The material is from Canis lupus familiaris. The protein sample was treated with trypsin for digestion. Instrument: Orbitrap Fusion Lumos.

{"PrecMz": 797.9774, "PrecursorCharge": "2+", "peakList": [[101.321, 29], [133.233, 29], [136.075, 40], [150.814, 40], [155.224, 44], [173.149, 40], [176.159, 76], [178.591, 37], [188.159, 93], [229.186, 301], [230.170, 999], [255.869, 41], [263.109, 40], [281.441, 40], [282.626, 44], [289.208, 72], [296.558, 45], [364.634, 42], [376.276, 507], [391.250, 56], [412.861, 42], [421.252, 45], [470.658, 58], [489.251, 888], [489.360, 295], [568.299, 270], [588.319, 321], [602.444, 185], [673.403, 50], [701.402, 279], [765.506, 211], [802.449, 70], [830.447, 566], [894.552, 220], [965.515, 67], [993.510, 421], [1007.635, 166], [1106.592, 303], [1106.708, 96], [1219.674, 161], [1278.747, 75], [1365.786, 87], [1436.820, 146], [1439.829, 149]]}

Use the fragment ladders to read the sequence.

Precursor m/z 797.9774 at 2+ works out to 1593.940 Da neutral mass.

y series, read from the C-terminus, beginning at water plus a proton (19.018):
y1 376.276: +357.258 = K(+229.16)
y2 489.360: +113.084 = L/I
y3 602.444: +113.084 = L/I
y4 765.506: +163.062 = Y
y5 894.552: +129.046 = E
y6 1007.635: +113.083 = L/I
y7 1106.708: +99.073 = V
y9 1278.747: +172.039 = perhaps D + G (order unknown)
Taking the last y ion from MH+ leaves 316.20 = S with the terminal +229.16

From the N-terminus, the b series, with one proton (1.007) as its origin:
b ion 489.251: +488.244 = perhaps M + Q, after taking off the terminal +229.16 (order unknown)
b ion 588.319: +99.068 = V
b ion 701.402: +113.083 = L/I
b ion 830.447: +129.045 = E
b ion 993.510: +163.063 = Y
b ion 1106.592: +113.082 = L/I
b ion 1219.674: +113.082 = L/I
End of the b ladder to MH+ - H2O: 357.26 = K(+229.16)

Result: (tmt)-S<172.039>VLEYLLK(tmt), incomplete where a mass is shown. Leu and Ile weigh the same, so both are written L.

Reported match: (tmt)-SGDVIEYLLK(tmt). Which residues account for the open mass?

- GD: calculated 172.048, observed 172.039
Its calculated mass is 1593.938 Da, and the precursor gives 1593.940.

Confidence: very strong
Assignments:
376.276 → y1 +K(tmt)
489.360 → y2 +L
602.444 → y3 +L
765.506 → y4 +Y
894.552 → y5 +E
1007.635 → y6 +I
1106.708 → y7 +V
1278.747 → y9 +GD
489.251 → b3 +(tmt)-SGD
588.319 → b4 +V
701.402 → b5 +I
830.447 → b6 +E
993.510 → b7 +Y
1106.592 → b8 +L
1219.674 → b9 +L
289.208 → a1
802.449 → a6
965.515 → a7
136.075 → imm. Y
230.170 → tag ion